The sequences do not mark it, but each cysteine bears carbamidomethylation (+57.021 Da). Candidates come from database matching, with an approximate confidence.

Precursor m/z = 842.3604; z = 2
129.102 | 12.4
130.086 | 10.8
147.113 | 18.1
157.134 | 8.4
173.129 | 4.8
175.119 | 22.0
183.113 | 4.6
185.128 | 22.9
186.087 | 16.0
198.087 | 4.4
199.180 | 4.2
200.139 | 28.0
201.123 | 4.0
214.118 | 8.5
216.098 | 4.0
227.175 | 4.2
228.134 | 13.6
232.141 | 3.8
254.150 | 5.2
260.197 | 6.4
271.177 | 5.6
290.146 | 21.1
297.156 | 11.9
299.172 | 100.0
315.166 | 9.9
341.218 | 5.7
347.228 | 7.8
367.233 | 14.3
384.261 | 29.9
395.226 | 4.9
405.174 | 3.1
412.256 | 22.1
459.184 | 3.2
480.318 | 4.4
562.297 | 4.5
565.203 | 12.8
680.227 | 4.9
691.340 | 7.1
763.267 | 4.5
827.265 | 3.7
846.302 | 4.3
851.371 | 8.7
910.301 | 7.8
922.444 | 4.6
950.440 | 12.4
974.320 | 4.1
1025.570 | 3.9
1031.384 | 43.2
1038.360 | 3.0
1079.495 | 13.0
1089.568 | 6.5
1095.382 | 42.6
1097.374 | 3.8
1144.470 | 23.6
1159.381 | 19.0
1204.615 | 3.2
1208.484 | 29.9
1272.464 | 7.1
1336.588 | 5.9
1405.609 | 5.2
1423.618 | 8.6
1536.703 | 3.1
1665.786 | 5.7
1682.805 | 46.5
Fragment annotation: 299.172 = b3, 1095.382 = y9-CH4SO, 384.261 = a4, 185.128 = b2, 412.256 = b4, 175.119 = y1, 290.146 = y2, 1159.381 = y9, 565.203 = y4, 157.134 = a2, 910.301 = y7-CH4SO, 1272.464 = y10, 341.218 = NII internal, 271.177 = a3, 395.226 = b4-NH3, 680.227 = y5, 763.267 = y6-CH4SO, 827.265 = y6, 405.174 = y3, 1038.360 = y8-CH4SO
Top candidate: IANIIGQM(ox)M(ox)DCDDR
Match confidence: 99%
Modified residues: oxidation on M8 and oxidation on M9 | Formula: C65H110N20O26S3 | Monoisotopic mass: 1682.7062 Da | Share of listed intensity explained: 44% | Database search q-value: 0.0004 | Measured neutral mass: 1682.706 Da | Order not fixed by the main ion series: I1-A2, G6-M8

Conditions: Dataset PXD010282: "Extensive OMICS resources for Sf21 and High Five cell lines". Species in the dataset: Spodoptera frugiperda and Trichoplusia ni. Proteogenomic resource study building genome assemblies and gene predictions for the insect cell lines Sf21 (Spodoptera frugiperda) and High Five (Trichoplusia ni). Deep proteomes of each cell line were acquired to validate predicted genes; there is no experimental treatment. Conditions of this sample: strain: Sf21; material: cells; extract: tryptic peptides, high pH reversed-phase prefractionated; method: MaxQuant Andromeda peak list, HCD FTMS. Proteins were proteolysed with trypsin. Fragment m/z values are singly charged equivalents where a charge could be assigned, and as recorded otherwise.